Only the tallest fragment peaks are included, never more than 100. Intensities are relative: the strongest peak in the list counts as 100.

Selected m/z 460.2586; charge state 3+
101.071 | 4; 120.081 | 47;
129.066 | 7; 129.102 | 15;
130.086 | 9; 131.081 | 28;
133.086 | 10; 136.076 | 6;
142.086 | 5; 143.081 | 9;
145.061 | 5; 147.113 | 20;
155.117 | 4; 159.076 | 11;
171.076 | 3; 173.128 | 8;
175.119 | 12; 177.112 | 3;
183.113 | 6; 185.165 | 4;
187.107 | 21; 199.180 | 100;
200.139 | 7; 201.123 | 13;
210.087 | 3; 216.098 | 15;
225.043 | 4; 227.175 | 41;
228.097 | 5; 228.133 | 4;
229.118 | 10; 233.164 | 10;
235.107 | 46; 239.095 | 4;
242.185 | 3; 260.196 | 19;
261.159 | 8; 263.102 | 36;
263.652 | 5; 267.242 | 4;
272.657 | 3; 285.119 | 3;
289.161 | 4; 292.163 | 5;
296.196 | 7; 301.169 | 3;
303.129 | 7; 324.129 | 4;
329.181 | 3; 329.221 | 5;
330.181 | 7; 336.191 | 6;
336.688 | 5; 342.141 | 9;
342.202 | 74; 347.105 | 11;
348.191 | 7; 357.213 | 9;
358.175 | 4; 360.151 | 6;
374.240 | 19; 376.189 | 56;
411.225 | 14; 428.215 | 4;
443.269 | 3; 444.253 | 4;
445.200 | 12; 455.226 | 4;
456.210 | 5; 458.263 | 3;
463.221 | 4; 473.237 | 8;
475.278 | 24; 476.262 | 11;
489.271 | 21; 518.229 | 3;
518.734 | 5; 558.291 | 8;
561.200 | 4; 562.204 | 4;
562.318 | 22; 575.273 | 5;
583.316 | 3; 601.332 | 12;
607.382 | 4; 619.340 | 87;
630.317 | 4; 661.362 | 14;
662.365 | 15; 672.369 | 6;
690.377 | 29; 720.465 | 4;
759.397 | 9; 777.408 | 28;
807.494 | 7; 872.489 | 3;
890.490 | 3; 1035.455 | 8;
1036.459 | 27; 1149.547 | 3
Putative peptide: LIDFLSAGSTNLK
Match confidence: very high
Next best: none found
Monoisotopic mass: 1377.7504 Da; Mass error: +2.6 ppm; Share of listed intensity explained: 67%; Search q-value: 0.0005; Order not fixed by the main ion series: S9-T10
Fragment annotation:
199.180: a2
619.340: y6
342.202: b3
120.081: imm(F)
235.107: DF-CO internal
227.175: b2
263.102: DF internal
690.377: y7
777.408: y8
131.081: SA-CO internal
562.318: y5
489.271: b4
147.113: y1
260.196: y2
374.240: y3
216.098: TN internal
129.102: y1-H2O
201.123: LS internal
601.332: y6-H2O
159.076: SA internal
233.164: FL-CO internal
229.118: ID internal
357.213: y3-NH3
759.397: y8-H2O
130.086: y1-NH3
261.159: FL internal
173.128: LS-CO internal
348.191: FLS internal
200.139: NL-CO internal
330.181: FLS-H2O internal
129.066: AG internal
303.129: STN internal
360.151: GSTN internal
672.369: y7-H2O
183.113: LS-H2O internal
145.061: GS internal
336.688: y7-H2O(2+)
228.133: NL internal
463.221: DFLS internal
101.071: AG-CO internal
872.489: y9-H2O
272.657: y5-H2O(2+)
301.169: y6-H2O(2+)
458.263: y4-NH3
329.181: TNL internal
285.119: STN-H2O internal
890.490: y9
242.185: y2-H2O

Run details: Sample origin: Drosophila melanogaster. Digestion protease: trypsin. Data were collected with HCD fragmentation on Q Exactive.